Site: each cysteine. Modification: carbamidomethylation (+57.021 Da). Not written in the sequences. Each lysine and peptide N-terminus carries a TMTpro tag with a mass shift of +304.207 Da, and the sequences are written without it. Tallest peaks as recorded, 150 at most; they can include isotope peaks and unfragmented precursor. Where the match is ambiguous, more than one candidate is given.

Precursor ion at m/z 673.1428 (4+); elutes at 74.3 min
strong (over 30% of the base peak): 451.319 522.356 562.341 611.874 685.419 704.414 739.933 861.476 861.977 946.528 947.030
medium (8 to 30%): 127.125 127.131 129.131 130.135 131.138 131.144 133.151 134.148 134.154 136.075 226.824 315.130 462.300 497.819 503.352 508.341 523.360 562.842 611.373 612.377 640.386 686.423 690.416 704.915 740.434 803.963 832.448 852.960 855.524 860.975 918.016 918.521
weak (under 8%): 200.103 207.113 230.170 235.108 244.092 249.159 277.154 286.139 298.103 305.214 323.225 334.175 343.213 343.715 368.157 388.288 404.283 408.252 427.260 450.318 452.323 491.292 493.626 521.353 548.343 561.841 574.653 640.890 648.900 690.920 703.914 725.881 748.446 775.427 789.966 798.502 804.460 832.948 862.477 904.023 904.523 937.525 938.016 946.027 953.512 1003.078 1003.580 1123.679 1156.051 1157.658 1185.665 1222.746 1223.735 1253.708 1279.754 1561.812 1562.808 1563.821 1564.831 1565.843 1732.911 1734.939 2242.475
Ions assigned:
mz,ion
451.319,y1
522.356,y2
685.419,y3
343.213,y3++
798.502,y4
855.524,y5
491.292,b1
462.300,b2++
497.819,b3++
1123.679,b4
562.341,b4++
1222.746,b5
611.874,b5++
1279.754,b6
640.386,b6++
704.414,b7++
739.933,b8++
803.963,b9++
861.476,b10++
918.016,b11++
946.528,b12++
1003.078,b13++
775.427,y12-NH3++
852.960,b10-NH3++
937.525,b12-H2O++
938.016,b12-NH3++
200.103,internal-QA
207.113,internal-YA-CO
235.108,internal-YA
244.092,internal-QD
249.159,internal-IY-CO
277.154,internal-IY
286.139,internal-EVG
315.130,internal-AQD
334.175,internal-GIY
136.075,imm. Y
305.214,whole tag
127.125,reporter ion
127.131,reporter ion
129.131,reporter ion
130.135,reporter ion
131.138,reporter ion
131.144,reporter ion
133.151,reporter ion
134.148,reporter ion
134.154,reporter ion
343.715,y3++ isotope
452.323,y1 isotope
523.360,y2 isotope
562.842,b4++ isotope
612.377,b5++ isotope
640.890,b6++ isotope
686.423,y3 isotope
704.915,b7++ isotope
740.434,b8++ isotope
804.460,b9++ isotope
861.977,b10++ isotope
862.477,b10++ 2nd isotope
918.521,b11++ isotope
947.030,b12++ isotope
1003.580,b13++ isotope
Assignment: WKAEVGQAQDLGIYAK (confidence 99%)
Molecular formula: C105[13C]21H200N24[15N]6O33; Share of listed intensity explained: 83%; Backbone bonds with an ion: 15 of 15; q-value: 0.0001; Organism: Bdellovibrio bacteriovorus; Order not shown by the fragments: none

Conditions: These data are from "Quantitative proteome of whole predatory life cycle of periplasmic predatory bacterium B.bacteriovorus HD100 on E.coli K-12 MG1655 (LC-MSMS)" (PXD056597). Origin (species): Bdellovibrio bacteriovorus HD100. The proteins were cleaved with trypsin. Run on Orbitrap Fusion Lumos.